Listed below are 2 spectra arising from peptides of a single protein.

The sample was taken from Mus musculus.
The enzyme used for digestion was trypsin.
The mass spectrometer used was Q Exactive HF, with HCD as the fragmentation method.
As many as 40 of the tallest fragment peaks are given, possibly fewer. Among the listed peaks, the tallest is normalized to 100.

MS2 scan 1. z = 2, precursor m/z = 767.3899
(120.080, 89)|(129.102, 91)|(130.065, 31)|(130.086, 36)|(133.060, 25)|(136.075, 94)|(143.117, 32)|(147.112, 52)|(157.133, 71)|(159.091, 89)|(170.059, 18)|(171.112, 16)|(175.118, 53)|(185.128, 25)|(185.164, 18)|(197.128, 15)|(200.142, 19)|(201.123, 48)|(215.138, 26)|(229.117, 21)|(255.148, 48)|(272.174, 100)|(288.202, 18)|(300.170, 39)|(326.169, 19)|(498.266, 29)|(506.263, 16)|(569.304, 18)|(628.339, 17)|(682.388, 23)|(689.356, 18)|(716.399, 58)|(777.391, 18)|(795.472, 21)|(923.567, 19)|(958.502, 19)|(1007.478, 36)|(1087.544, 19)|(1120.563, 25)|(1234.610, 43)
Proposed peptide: WLFENQPIDMIK
Match probability: 99%
Assignments:
147.112: y1
506.263: y4
716.399: y6
958.502: y8
1087.544: y9
1234.610: y10
300.170: b2
129.102: y1-H2O
130.086: y1-NH3
272.174: a2
326.169: int PID
120.080: imm(F)
159.091: imm(W)

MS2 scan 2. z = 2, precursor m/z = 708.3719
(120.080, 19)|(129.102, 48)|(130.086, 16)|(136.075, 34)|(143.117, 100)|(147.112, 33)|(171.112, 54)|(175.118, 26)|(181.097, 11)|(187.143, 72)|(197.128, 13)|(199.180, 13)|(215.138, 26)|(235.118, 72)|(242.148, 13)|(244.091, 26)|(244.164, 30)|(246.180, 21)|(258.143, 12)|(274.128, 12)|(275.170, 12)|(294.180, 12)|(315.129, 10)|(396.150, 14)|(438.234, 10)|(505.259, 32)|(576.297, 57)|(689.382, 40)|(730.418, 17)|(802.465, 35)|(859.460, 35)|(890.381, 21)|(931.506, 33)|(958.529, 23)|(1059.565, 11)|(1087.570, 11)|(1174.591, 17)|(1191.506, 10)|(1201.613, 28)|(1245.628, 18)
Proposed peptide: GIADQELIAGSDVK
Match probability: 99%
Assignments:
147.112: y1
246.180: y2
505.259: y5
576.297: y6
689.382: y7
802.465: y8
931.506: y9
1059.565: y10
1174.591: y11
1245.628: y12
171.112: b2
242.148: b3
129.102: y1-H2O
130.086: y1-NH3
143.117: a2
244.091: int DQ
315.129: int ADQ

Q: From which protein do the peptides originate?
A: Xin actin-binding repeat-containing protein 2 (Xirp2, Q4U4S6).